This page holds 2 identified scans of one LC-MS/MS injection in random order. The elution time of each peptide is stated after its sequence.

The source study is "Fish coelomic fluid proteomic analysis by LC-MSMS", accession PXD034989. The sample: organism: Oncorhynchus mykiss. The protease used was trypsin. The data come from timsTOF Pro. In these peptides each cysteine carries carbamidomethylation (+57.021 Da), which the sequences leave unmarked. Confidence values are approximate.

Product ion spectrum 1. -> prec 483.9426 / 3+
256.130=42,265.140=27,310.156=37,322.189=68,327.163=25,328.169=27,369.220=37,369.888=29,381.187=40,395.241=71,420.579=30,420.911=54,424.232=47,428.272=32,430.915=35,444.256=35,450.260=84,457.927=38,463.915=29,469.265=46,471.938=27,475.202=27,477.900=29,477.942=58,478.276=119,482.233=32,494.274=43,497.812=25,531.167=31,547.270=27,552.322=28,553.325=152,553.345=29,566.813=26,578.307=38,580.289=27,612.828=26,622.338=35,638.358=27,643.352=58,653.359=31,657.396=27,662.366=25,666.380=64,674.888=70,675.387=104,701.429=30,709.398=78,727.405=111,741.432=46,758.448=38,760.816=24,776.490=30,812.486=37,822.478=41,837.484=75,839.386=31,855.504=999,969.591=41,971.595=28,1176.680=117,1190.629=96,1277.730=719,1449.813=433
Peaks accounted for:
- 855.504: y8
- 1277.730: y12
- 1449.813: p
- 553.325: y10++
- 1176.680: y11
- 675.387: y13++ iso1
- 1190.629: b12
- 450.260: y13+++
- 837.484: y8-H2O
- 674.888: y13++
- 322.189: int(AHL)
- 666.380: y13-NH3++
- 477.942: p-H2O+++
- 643.352: b13-H2O++
- 741.432: y7-NH3
- 256.130: b3-H2O
- 381.187: int(ATAH)
- 758.448: y7
- 482.233: b5
- 701.429: y6
- 327.163: b4-H2O
Peptide: TATAHLPGSRPTLK
Confidence: 0.99
Recorded at 15.1 min

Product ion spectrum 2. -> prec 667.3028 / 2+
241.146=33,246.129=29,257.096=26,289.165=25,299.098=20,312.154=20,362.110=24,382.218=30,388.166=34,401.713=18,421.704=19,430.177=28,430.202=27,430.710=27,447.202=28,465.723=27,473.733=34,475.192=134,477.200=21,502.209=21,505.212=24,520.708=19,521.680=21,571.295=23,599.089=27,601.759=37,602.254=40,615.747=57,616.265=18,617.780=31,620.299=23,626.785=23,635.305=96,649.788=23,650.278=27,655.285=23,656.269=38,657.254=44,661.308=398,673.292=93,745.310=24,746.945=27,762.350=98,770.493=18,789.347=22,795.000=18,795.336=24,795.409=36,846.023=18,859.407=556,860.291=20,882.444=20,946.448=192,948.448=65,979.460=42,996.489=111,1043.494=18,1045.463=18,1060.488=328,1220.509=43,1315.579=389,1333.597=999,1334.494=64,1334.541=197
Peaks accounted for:
- 1333.597: p
- 859.407: y8
- 661.308: y6
- 1060.488: y10
- 946.448: y9
- 475.192: b4
- 996.489: y10-CH4SO
- 762.350: y7
- 635.305: p-CH4SO++
- 673.292: b6
- 1220.509: y11
- 602.254: y11-NH3++
- 656.269: b6-NH3
- 601.759: y11-H2O++
- 795.409: y8-CH4SO
- 388.166: b3
- 473.733: y9++
- 246.129: a2
- 447.202: a4
- 430.177: int(PQM[Oxidation]G)
- 430.202: y8++
- 289.165: y3
- 362.110: int(CNS)
- 655.285: b6-H2O
- 882.444: y9-CH4SO
- 1045.463: b9
Peptide: LCNSPTPQM[Oxidation]GGR
Confidence: 0.99
Recorded at 9.7 min